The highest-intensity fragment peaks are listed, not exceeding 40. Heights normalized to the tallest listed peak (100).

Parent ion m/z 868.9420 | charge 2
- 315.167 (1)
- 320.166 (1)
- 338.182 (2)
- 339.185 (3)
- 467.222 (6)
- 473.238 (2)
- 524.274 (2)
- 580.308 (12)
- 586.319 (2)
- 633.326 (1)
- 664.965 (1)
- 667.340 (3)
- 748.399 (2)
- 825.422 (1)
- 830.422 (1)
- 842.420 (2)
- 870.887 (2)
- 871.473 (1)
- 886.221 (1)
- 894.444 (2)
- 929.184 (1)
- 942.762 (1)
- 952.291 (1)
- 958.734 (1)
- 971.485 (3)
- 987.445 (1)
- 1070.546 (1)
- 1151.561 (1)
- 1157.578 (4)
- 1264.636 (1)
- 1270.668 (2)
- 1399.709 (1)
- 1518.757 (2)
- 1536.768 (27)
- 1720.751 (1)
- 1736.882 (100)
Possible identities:
#1 SIHELSVEQQLYYK (99%)
Mods: none
Precursor neutral mass: 1735.869 Da
Residues whose order the peaks leave open: E8-Q10, Y12-K14
Peak labels: 473.238 y3, 586.319 y4, 971.485 y7, 1070.546 y8, 1157.578 y9, 1270.668 y10, 1399.709 y11, 1536.768 y12, 825.422 y13^2+, 338.182 b3, 467.222 b4, 580.308 b5, 667.340 b6, 1151.561 b10, 1264.636 b11, 1518.757 y12-H2O, 320.166 b3-H2O, 748.399 b7-H2O, 1736.882 prec

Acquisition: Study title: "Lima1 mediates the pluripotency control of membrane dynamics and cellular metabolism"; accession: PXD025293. The specimen is from Mus musculus. Digested with trypsin. The instrument used was timsTOF Pro. Note that fragments of known charge are reported as if singly charged.